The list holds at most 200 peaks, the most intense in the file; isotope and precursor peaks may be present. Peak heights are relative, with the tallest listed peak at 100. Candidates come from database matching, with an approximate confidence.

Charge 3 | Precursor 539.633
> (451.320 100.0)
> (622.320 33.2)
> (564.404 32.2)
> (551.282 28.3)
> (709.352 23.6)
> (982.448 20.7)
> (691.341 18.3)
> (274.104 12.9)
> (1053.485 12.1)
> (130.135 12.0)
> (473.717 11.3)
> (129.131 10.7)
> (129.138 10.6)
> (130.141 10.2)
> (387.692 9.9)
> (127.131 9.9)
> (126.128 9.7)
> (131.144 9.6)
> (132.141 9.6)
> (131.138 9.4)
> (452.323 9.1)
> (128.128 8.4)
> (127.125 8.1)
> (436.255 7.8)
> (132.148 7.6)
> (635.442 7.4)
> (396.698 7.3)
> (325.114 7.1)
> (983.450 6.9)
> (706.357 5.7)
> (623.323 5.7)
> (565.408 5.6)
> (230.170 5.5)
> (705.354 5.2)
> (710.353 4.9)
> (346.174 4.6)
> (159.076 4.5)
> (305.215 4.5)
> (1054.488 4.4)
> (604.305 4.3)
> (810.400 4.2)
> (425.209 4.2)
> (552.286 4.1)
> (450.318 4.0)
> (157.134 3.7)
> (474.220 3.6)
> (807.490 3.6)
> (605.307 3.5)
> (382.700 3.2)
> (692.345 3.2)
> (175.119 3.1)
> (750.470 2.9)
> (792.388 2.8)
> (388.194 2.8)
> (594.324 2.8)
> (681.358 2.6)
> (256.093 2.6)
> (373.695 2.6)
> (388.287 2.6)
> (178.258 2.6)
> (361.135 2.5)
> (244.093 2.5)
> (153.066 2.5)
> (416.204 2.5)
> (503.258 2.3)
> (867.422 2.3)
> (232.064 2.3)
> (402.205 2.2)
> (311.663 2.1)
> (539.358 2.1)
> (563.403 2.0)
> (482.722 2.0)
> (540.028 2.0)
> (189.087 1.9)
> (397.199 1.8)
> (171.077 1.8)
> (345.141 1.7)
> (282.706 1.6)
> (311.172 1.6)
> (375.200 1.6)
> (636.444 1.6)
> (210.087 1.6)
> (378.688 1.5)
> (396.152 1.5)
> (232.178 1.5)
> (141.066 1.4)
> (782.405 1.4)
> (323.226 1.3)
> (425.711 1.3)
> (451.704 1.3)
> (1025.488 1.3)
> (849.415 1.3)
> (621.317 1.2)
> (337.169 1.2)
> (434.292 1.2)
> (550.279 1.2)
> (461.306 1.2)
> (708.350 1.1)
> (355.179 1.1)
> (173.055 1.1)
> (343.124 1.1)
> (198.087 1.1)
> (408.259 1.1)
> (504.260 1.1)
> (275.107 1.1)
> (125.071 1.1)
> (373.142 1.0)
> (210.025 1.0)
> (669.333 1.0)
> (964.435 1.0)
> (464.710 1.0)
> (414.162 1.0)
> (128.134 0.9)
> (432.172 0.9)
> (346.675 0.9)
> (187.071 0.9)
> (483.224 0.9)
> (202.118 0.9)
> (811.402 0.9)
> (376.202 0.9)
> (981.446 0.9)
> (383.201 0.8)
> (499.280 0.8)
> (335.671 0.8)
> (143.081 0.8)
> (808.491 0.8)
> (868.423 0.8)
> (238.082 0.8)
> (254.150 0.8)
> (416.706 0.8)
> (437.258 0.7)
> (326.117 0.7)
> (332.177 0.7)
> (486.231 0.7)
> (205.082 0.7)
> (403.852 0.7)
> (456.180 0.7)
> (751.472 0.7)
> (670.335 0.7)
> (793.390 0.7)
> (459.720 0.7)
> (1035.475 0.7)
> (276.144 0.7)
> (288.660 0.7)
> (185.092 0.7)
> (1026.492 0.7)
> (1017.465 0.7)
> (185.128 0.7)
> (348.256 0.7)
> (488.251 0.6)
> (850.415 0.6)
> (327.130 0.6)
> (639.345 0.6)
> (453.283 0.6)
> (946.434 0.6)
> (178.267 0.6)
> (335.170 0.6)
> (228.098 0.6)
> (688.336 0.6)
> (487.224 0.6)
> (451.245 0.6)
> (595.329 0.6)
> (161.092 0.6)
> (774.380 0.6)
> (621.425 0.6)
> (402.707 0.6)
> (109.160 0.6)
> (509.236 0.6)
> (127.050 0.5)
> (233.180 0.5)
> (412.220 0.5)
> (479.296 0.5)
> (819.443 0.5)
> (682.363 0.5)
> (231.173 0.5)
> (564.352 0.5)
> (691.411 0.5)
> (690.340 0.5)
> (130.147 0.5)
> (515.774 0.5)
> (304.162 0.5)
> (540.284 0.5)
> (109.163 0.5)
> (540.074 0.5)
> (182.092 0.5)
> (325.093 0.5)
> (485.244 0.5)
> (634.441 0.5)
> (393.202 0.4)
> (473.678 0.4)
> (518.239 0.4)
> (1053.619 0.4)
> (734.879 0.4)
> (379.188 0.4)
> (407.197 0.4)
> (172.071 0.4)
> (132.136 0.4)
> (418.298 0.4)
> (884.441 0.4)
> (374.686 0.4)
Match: (tmtpro)-MDASTGDAIK(tmtpro)
Est. probability: 99%
Next best: none in contention
Elemental formula: C56[13C]14H119N13[15N]4O23S; Calculated mass: 1615.8737 Da; Explained intensity: 75%; Bonds covered: 9 of 9; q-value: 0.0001; Protein match: Fermitin family homolog 2 (Fermt2, Q8CIB5); Position in protein: 596-605; Precursor neutral mass: 1615.877 Da; Stretches of unproven order: none
Assignments:
- 451.32: y1
- 564.40: y2
- 282.71: y2^2
- 635.44: y3
- 750.47: y4
- 807.49: y5
- 436.26: b1
- 551.28: b2
- 622.32: b3
- 709.35: b4
- 810.40: b5
- 867.42: b6
- 982.45: b7
- 1053.49: b8
- 434.29: y1-17
- 604.31: b3-18
- 691.34: b4-18
- 792.39: b5-18
- 849.42: b6-18
- 964.44: b7-18
- 1035.48: b8-18
- 408.26: a1
- 594.32: a3
- 681.36: a4
- 782.41: a5
- 1025.49: a8
- 141.07: internal AS-18
- 157.13: internal AI-28
- 159.08: internal AS
- 161.09: internal ST-28
- 171.08: internal ST-18
- 173.06: internal GD
- 185.13: internal AI
- 187.07: internal DA
- 189.09: internal ST
- 244.09: internal GDA
- 256.09: internal DAS-18
- 274.10: internal DAS
- 345.14: internal TGDA
- 361.14: internal STGD
- 305.22: cleaved tag
- 126.13: tag reporter
- 127.13: tag reporter
- 127.13: tag reporter
- 128.13: tag reporter
- 128.13: tag reporter
- 129.13: tag reporter
- 129.14: tag reporter
- 130.14: tag reporter
- 130.14: tag reporter
- 130.15: tag reporter
- 131.14: tag reporter
- 131.14: tag reporter
- 132.14: tag reporter
- 132.14: tag reporter
- 132.15: tag reporter
- 275.11: internal DAS isotope
- 437.26: b1 isotope
- 452.32: y1 isotope
- 552.29: b2 isotope
- 565.41: y2 isotope
- 595.33: a3 isotope
- 605.31: b3-18 isotope
- 623.32: b3 isotope
- 636.44: y3 isotope
- 682.36: a4 isotope
- 692.35: b4-18 isotope
- 710.35: b4 isotope
- 751.47: y4 isotope
- 793.39: b5-18 isotope
- 808.49: y5 isotope
- 811.40: b5 isotope
- 850.42: b6-18 isotope
- 868.42: b6 isotope
- 983.45: b7 isotope
- 1026.49: a8 isotope
- 1054.49: b8 isotope

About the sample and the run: Source organism: Mus musculus. Recorded for this sample: material: heart. Digestion was done with trypsin. Tandem mass spectra were obtained on Orbitrap Fusion Lumos by means of HCD fragmentation.